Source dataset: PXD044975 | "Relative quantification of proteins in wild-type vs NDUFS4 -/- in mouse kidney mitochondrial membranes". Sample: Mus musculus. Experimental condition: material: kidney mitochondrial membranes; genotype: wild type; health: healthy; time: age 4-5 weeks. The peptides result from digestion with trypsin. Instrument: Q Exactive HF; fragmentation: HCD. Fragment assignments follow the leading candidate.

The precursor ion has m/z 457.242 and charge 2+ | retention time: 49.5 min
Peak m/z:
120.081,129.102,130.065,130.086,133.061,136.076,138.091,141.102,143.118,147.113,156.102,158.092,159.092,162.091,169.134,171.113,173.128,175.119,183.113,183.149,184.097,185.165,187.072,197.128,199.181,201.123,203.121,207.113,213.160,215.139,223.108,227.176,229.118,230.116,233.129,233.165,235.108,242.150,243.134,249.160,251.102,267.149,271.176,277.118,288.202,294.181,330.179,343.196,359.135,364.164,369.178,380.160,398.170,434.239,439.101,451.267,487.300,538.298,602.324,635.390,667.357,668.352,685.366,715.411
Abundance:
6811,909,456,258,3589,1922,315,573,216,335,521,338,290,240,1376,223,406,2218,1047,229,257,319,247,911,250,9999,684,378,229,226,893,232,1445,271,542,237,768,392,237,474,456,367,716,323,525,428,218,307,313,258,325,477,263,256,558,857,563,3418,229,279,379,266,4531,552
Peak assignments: 201.123 [a2], 120.081 [F immonium], 685.366 [y5], 538.298 [y4], 175.119 [y1], 136.076 [Y immonium], 229.118 [b2], 223.108 [internal-SY-28], 451.267 [y3], 235.108 [internal-FS], 271.176 [y2-17], 288.202 [y2], 380.160 [internal-FSY-18], 251.102 [internal-SY], 667.357 [y5-18], 207.113 [internal-FS-28], 158.092 [y1-17], 398.170 [internal-FSY], 434.239 [y3-17]
Shortlist:
- DLFSYIR | firm, 99%
Modifications: none; Elemental formula: C43H64N10O12; Monoisotopic mass: 912.4705 Da; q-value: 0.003; Protein: Amino acid transporter heavy chain SLC3A2 (Slc3a2, P10852); Location: 442-448; Protein's organism: Mus musculus; Precursor neutral mass: 912.469 Da; Specificity: one end was not made by the enzyme; Residues whose order the peaks leave open: D1-L2